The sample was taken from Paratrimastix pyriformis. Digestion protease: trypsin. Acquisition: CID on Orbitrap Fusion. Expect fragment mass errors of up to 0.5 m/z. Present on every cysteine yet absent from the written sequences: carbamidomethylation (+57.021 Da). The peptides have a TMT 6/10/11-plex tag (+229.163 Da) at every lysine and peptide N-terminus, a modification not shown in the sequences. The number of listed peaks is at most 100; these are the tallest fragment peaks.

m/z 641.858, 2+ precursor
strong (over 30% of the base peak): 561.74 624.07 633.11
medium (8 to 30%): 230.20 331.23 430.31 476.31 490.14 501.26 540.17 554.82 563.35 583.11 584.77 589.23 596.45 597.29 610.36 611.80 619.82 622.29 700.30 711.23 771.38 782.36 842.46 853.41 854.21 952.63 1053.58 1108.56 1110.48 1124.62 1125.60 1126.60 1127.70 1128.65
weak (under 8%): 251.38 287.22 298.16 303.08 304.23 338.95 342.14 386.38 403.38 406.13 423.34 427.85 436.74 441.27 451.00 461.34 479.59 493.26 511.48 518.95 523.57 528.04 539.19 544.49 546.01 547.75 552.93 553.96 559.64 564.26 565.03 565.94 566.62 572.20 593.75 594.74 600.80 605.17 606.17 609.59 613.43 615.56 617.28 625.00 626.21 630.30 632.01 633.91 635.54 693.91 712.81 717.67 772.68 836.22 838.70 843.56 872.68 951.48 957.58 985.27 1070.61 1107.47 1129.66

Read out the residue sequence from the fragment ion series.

The precursor has m/z 641.858 and charge 2+, which gives a neutral mass of 1281.701 Da.

The y-ion series, read from the C-terminus, with a start of 19.018 (water plus a proton):
y? 441.27: +422.25 = a stretch of undetermined residues
y? 711.23: +269.96 = tentatively N + R, order unknown
y? 782.36: +71.13 = A
y? 853.41: +71.05 = A
Remaining mass between the last y ion and MH+: 429.30 = tentatively A + E, or L/I + S, or T + V, after taking off the terminal +229.16, order unknown

b ladder as read from the N-terminus, with a proton (1.007) as the base:
b1 331.23: +330.22 = T with the terminal +229.16
b2 430.31: +99.08 = V
b3 501.26: +70.95 = A
b5 700.30: +199.04 = tentatively A + Q, order unknown
b6 771.38: +71.08 = A
b7 842.46: +71.08 = A
b9 1108.56: +266.10 = tentatively E + H, order unknown
The last b ion falls 156.14 short of MH+ minus water, which corresponds to R

Across the two ladders, b 700.30 to the complement of y 711.23: 127.81 = Q

From these steps alone: TVAAQAA[266.10 Da]R.

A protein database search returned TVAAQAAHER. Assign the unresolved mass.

HE weighs 266.102, for the gap of 266.10.
Calculated mass 1281.699 Da; observed 1281.701 Da.

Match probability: 99%
Assignments: 441.27: y(3), 711.23: y(6), 782.36: y(7), 853.41: y(8), 331.23: b(1), 430.31: b(2), 501.26: b(3), 700.30: b(5), 771.38: b(6), 842.46: b(7), 1108.56: b(9), 554.82: b(9)++, 633.11: precursor-H2O++, 843.56: b(7) M+1